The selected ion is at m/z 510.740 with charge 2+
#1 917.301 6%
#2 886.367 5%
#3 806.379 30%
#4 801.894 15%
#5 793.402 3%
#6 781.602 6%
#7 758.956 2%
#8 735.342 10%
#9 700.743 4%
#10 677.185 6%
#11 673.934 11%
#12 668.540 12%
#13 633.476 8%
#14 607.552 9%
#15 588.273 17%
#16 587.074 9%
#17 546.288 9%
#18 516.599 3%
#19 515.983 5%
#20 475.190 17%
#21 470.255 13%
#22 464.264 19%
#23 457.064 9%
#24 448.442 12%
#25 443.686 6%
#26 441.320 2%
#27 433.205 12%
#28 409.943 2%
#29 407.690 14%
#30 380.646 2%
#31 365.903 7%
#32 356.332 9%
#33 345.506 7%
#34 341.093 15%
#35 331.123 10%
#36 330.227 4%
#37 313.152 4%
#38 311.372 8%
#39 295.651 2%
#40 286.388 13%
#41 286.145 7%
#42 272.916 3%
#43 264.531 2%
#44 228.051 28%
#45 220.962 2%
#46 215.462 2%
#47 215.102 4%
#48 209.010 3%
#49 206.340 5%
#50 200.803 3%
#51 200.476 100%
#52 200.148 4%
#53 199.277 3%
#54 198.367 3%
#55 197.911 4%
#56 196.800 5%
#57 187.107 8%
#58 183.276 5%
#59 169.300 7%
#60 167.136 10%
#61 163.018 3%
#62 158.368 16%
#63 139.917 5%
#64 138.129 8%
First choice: DVAFIGFHD
Estimated confidence: almost certain
Calculated mass: 1019.4712 Da
Explained intensity: 18%
Bonds covered: 4 of 8
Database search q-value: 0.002
Precursor neutral mass: 1019.465 Da
Specificity: one end was not made by the enzyme
What each peak is:
475.190 → y4
588.273 → y5 +I
735.342 → y6 +F
806.379 → y7 +A
215.102 → b2 +DV
433.205 → b4 +AF
546.288 → b5 +I
187.107 → a2

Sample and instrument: Organism: Bombyx mori. Enzymatic digestion was performed using trypsin. Instrument for these spectra: LTQ Orbitrap.